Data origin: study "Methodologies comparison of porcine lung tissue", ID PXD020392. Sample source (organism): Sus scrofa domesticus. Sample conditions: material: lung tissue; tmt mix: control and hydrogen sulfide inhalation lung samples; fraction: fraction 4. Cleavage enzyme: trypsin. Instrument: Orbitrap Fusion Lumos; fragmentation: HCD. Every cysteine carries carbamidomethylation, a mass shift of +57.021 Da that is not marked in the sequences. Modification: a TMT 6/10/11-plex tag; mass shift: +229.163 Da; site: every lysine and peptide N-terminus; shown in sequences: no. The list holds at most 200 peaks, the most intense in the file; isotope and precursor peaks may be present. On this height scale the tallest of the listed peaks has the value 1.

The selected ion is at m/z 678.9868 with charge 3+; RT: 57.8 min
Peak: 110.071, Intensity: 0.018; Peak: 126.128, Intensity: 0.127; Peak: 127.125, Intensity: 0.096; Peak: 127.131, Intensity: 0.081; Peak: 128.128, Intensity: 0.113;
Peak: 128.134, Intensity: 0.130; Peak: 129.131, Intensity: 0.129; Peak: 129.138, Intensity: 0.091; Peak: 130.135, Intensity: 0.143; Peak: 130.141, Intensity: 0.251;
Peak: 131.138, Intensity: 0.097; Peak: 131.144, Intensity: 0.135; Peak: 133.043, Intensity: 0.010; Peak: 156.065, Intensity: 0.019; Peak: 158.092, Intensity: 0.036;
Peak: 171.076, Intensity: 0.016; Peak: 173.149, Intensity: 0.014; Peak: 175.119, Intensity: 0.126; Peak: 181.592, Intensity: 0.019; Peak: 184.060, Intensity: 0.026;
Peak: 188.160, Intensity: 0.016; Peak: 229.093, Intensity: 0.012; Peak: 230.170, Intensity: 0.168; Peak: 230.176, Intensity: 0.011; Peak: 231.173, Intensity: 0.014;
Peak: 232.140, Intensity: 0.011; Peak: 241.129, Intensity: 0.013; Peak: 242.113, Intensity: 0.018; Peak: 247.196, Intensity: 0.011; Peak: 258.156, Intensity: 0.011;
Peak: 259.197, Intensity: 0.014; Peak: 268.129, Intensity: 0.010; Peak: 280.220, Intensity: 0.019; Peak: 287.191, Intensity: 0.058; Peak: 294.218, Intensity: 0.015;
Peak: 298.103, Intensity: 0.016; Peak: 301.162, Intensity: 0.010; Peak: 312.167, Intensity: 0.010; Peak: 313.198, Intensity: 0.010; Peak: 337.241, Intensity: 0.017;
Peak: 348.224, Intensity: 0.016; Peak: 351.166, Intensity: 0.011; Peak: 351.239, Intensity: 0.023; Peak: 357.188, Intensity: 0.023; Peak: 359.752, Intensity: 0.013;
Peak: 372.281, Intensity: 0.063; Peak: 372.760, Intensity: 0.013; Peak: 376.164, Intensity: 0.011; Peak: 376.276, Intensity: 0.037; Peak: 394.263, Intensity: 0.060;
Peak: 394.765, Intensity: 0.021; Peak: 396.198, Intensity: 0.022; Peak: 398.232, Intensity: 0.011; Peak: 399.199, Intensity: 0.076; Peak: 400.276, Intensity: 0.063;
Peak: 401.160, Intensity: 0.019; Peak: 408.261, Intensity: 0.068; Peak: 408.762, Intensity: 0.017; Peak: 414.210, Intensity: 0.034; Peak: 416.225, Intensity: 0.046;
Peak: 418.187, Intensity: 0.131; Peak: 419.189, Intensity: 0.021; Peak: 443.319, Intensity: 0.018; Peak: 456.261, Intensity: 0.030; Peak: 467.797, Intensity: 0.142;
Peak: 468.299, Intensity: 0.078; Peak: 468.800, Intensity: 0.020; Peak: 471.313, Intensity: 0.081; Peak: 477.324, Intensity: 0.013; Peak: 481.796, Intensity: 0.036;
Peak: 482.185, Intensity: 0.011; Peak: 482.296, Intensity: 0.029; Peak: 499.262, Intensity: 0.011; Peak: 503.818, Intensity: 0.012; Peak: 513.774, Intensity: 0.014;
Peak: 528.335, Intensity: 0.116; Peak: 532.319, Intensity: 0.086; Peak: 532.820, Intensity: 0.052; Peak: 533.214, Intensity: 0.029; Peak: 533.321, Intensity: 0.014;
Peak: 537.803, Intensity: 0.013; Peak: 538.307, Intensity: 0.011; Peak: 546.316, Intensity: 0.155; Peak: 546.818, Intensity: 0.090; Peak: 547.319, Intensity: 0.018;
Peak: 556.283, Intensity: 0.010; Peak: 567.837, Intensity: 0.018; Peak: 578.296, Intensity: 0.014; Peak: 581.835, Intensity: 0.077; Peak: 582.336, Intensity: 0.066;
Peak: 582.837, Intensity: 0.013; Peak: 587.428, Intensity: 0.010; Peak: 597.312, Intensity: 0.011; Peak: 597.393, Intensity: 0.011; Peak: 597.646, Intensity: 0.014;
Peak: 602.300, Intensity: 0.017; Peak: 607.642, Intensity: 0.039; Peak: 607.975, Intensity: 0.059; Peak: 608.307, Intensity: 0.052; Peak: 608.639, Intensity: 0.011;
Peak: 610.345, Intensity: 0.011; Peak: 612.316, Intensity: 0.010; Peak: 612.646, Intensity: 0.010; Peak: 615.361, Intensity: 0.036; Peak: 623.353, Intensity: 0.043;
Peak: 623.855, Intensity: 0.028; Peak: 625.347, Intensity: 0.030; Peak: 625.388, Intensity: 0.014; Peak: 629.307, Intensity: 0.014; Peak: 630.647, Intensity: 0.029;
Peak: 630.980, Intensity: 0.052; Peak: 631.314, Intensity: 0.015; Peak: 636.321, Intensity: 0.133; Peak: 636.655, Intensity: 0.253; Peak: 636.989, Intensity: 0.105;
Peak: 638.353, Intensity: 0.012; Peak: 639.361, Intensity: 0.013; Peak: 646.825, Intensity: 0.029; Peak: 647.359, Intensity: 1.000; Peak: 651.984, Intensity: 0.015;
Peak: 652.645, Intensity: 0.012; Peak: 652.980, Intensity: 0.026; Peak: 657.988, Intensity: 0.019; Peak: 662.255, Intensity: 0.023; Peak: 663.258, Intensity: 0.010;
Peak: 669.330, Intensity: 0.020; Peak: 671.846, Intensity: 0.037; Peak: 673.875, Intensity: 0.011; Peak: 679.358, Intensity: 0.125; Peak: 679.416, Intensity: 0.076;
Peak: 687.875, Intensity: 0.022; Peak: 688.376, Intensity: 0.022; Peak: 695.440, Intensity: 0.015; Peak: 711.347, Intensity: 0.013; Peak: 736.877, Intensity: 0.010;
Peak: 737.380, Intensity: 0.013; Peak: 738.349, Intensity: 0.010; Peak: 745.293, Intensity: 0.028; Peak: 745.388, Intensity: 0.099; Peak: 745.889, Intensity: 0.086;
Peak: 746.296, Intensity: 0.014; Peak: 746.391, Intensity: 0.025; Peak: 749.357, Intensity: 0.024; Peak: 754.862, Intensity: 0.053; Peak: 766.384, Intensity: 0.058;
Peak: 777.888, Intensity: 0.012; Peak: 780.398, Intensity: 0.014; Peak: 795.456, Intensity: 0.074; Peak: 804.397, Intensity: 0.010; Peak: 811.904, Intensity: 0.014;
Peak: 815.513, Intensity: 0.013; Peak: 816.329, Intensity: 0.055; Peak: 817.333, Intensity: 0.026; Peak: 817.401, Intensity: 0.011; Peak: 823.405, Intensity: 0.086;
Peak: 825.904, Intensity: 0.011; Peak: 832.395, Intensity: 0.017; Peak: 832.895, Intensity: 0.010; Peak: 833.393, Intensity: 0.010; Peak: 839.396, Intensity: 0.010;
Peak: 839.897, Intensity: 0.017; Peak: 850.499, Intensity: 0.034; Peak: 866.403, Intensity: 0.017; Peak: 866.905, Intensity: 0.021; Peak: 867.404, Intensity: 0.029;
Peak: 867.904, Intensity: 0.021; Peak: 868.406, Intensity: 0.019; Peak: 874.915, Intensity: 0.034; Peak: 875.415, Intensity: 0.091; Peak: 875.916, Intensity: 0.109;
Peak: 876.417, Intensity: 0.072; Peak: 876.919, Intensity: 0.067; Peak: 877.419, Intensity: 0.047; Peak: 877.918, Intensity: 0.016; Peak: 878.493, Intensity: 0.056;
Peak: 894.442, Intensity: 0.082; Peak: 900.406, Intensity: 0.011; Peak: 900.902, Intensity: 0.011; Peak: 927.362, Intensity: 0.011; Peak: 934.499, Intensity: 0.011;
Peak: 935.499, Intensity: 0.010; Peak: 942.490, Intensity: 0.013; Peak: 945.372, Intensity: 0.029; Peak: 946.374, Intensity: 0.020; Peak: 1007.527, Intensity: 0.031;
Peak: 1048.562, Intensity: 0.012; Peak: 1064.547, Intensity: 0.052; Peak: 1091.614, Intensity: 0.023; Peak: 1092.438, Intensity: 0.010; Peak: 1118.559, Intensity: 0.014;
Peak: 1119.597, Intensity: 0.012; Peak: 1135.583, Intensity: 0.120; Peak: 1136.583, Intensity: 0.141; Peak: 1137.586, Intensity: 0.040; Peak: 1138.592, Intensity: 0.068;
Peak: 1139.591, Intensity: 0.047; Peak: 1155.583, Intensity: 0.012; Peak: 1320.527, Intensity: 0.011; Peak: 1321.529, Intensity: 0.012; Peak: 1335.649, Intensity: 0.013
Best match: KNNFEAM(ox)EDCM(ox)R (confidence 90%)
Mods: oxidation on M7 and oxidation on M11
Precursor error: +0.5 ppm
Explained intensity: 29%
Cleavages seen: 8 of 11
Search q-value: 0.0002
Marked peaks:
  175.119 y1
  482.185 y3
  587.428 b1
  294.218 b1++
  351.239 b2++
  815.513 b3
  408.261 b3++
  481.796 b4++
  546.316 b5++
  581.835 b6++
  158.092 y1-NH3
  258.156 y2-CH4SO
  418.187 y3-CH4SO
  533.214 y4-CH4SO
  662.255 y5-CH4SO
  537.803 b5-NH3++
  133.043 immonium C(cam)
  230.170 tag ion
  126.128 tag reporter
  127.125 tag reporter
  127.131 tag reporter
  128.128 tag reporter
  128.134 tag reporter
  129.131 tag reporter
  129.138 tag reporter
  130.135 tag reporter
  130.141 tag reporter
  131.138 tag reporter
  131.144 tag reporter
  231.173 tag ion 13C
  408.762 b3++ 13C
  419.189 y3-CH4SO 13C
  482.296 b4++ 13C
  538.307 b5-NH3++ 13C
  546.818 b5++ 13C
  547.319 b5++ 13C2
  582.336 b6++ 13C
  582.837 b6++ 13C2
  663.258 y5-CH4SO 13C